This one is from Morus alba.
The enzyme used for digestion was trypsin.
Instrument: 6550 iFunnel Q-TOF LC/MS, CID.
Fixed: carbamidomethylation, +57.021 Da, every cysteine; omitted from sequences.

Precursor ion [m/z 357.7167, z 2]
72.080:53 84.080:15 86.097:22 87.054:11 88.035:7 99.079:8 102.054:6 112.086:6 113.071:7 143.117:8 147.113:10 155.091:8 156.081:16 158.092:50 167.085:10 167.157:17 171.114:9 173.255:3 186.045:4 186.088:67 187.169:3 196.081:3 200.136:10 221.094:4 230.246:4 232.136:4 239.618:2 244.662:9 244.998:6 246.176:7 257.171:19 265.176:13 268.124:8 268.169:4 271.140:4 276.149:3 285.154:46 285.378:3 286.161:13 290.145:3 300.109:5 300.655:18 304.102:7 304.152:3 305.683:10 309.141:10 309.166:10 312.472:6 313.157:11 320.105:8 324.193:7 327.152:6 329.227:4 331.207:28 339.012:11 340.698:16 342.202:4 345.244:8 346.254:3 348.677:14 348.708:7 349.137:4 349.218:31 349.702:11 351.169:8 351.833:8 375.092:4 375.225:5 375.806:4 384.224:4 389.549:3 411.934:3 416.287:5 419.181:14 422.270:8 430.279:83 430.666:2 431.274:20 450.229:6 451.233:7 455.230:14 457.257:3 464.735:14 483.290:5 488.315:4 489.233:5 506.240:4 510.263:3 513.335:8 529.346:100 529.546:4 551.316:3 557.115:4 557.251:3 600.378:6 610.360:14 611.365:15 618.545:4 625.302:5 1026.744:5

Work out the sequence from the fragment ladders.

The precursor appears at m/z 357.7167 with charge 2+; its neutral mass is 713.419 Da.

y ladder from the C-terminus, baseline water + proton = 19.018:
y2 232.136: +213.118 = a gap that could be G + R, or N + V
y3 331.207: +99.071 = V
y4 430.279: +99.072 = V
y5 529.346: +99.067 = V
y6 600.378: +71.032 = A
Interval from the last y ion to the full peptide (MH+): 114.05 = N

b fragments, read from the N-terminus, starting with one proton (1.007):
b2 186.088: +185.081 = a gap that could be A + N, or G + Q
b3 285.154: +99.066 = V
b4 384.224: +99.070 = V
b5 483.290: +99.066 = V
Last b ion to MH+ minus water: 213.13 = a gap that could be G + R, or N + V

The steps fix NAVVV<gap 213.118>, where a mass stands for residues that they leave open.

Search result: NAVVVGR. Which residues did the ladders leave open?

GR weighs 213.123, for the gap of 213.118.
Peptide mass: 713.418 Da (calculated).

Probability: 0.95
Peak labels: 72.08 is imm. V, 87.05 is a1, 112.09 is imm. R-17, 143.12 is internal AV-28, 158.09 is a2, 171.11 is internal AV, 186.09 is b2, 232.14 is y2, 265.18 is y5^2, 285.15 is b3, 331.21 is y3, 348.71 is precursor-18^2, 384.22 is b4, 430.28 is y4, 483.29 is b5, 529.35 is y5, 600.38 is y6